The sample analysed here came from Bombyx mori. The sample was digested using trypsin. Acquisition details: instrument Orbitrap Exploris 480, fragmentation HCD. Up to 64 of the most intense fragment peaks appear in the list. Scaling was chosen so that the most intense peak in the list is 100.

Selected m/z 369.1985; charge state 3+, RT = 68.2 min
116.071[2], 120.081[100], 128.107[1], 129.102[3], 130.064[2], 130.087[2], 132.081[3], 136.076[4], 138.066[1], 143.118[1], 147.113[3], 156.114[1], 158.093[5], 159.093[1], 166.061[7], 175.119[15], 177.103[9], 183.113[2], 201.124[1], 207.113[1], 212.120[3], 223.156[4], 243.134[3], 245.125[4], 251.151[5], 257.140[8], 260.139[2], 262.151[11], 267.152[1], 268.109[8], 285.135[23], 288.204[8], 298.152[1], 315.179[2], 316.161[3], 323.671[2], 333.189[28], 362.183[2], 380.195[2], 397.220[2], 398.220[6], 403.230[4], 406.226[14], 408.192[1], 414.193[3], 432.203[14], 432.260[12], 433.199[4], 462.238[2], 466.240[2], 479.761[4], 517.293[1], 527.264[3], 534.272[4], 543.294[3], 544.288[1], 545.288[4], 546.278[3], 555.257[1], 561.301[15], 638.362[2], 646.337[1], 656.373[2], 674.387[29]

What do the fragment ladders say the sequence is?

The precursor has m/z 369.1985 and charge 3+, which gives a neutral mass of 1104.574 Da.

Take water plus a proton (19.018) as the start and read the y series from the C-terminus:
y1 175.119: +156.101 = R
y2 262.151: +87.032 = S
y3 333.189: +71.038 = A
y4 432.260: +99.071 = V
y5 561.301: +129.041 = E
y6 674.387: +113.086 = L/I
Remaining mass between the last y ion and MH+: 431.19 = a gap (residues unknown)

b series, reading in from the N-terminus, initial value a proton (1.007):
b? 432.203: +431.196 = a gap (residues unknown)
b? 545.288: +113.085 = L/I

That gives <gap 431.196>LEVASR; these steps do not settle the rest. Read L as L or I.

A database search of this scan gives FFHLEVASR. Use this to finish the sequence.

431.196 = FFH (calculated 431.196)
Total: 1104.572 Da calculated, 1104.574 Da from the precursor.

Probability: 0.99
Explained peaks: {"y1 +R": 175.12, "y2 +S": 262.15, "y3 +A": 333.19, "y4 +V": 432.26, "y5 +E": 561.30, "y6 +L": 674.39, "y7++ +H": 406.23, "y8++ +F": 479.76, "b3 +FFH": 432.20, "b4 +L": 545.29, "b8++": 466.24, "y1-NH3": 158.09, "y2-NH3": 245.13, "y3-H2O": 315.18, "y3-NH3": 316.16, "y5-H2O": 543.29, "y6-H2O": 656.37, "y7-H2O++": 397.22, "b3-H2O": 414.19, "a2": 267.15, "a4": 517.29, "int HL-CO": 223.16, "int LE": 243.13, "int HL": 251.15, "int FH-CO": 257.14, "int FH": 285.14, "int HLE-H2O": 362.18, "int HLE": 380.20, "int FHL": 398.22, "int FHLE": 527.26, "Imm-F": 120.08}